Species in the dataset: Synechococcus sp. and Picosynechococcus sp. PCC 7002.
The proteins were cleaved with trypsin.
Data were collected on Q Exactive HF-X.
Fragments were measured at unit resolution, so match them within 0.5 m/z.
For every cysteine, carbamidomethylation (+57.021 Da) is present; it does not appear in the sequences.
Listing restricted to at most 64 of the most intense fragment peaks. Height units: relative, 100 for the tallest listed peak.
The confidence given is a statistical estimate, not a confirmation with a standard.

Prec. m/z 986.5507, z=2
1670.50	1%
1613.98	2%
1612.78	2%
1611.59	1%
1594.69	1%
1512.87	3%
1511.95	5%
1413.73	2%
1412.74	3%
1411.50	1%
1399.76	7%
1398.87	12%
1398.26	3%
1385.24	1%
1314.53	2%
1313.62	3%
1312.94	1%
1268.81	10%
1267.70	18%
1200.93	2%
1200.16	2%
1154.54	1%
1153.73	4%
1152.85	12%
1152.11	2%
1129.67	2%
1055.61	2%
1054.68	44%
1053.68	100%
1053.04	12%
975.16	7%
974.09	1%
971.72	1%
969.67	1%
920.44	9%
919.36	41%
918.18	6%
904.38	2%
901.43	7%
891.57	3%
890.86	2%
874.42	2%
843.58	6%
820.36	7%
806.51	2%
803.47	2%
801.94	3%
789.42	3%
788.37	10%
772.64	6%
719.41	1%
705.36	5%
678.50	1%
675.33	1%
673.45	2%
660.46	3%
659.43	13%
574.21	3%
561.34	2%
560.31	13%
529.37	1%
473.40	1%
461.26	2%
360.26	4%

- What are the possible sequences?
  FLAELMDVPIAIVSLGAGR [99%]

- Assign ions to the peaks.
  360.26 y4; 560.31 y6; 659.43 y7; 772.64 y8; 843.58 y9; 1053.68 y11; 1152.85 y12; 1267.70 y13; 1398.87 y14; 1511.95 y15; 461.26 b4; 574.21 b5; 705.36 b6; 820.36 b7; 919.36 b8; 1129.67 b10; 1313.62 b12; 1412.74 b13; 1612.78 b15; 901.43 b8-H2O; 891.57 a8; 561.34 y6 isotope; 660.46 y7 isotope; 920.44 b8 isotope; 1054.68 y11 isotope; 1153.73 y12 isotope; 1268.81 y13 isotope; 1314.53 b12 isotope; 1399.76 y14 isotope; 1413.73 b13 isotope; 1512.87 y15 isotope; 1613.98 b15 isotope

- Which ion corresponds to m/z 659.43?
  m/z 659.43 corresponds to y7, i.e. the last 7 residues (VSLGAGR), charge 1+.

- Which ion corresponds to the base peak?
  m/z 1053.68, ion y11, the last 11 residues (PIAIVSLGAGR), charge 1+.

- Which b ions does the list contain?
  b4, b5, b6, b7, b8, b10, b12, b13 and b15.

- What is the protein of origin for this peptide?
  Adenylosuccinate synthetase (purA, B1XIL5, Picosynechococcus sp.), residues 399 to 417.